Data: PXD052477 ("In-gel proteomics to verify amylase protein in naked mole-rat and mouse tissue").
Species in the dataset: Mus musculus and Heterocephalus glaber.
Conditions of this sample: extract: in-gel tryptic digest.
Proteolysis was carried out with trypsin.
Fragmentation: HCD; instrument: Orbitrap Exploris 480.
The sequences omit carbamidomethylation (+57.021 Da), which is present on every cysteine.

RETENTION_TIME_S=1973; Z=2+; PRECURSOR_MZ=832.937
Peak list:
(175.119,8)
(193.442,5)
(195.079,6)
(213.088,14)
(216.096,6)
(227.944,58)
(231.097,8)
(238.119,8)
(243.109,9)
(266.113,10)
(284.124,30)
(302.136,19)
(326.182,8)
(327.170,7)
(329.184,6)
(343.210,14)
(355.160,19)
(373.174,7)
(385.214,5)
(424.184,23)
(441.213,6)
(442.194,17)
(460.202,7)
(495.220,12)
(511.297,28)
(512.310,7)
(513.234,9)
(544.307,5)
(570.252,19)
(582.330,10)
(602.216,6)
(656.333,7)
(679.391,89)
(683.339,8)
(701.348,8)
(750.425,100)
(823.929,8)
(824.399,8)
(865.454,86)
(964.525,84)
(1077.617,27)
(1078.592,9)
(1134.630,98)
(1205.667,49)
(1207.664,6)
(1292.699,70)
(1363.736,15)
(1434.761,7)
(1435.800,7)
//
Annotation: y1 (175.119), b2-H2O (213.088), b2 (231.097), b3-H2O (284.124), b3 (302.136), y3-NH3 (326.182), SAGL internal (329.184), y3 (343.210), b4-H2O (355.160), b4 (373.174), b5-H2O (442.194), b5 (460.202), y5 (511.297), b6-H2O (513.234), b7-H2O (570.252), y6 (582.330), y7 (679.391), b8-H2O (683.339), b8 (701.348), y8 (750.425), precursor-H2O^2 (823.929), y9 (865.454), y10 (964.525), y11 (1077.617), y12 (1134.630), y13 (1205.667), y14 (1292.699), y15 (1363.736), y16 (1434.761)
Best match: Q[+0.9840]TAASAGLVDAPAPAPAR
How sure: 99%
Close rivals: none
Explained intensity: 81%
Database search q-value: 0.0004
Source protein: Synapsin-2 (Syn2, A0AAX6QK57)
Taxon: Heterocephalus glaber
Measured neutral mass: 1663.859 Da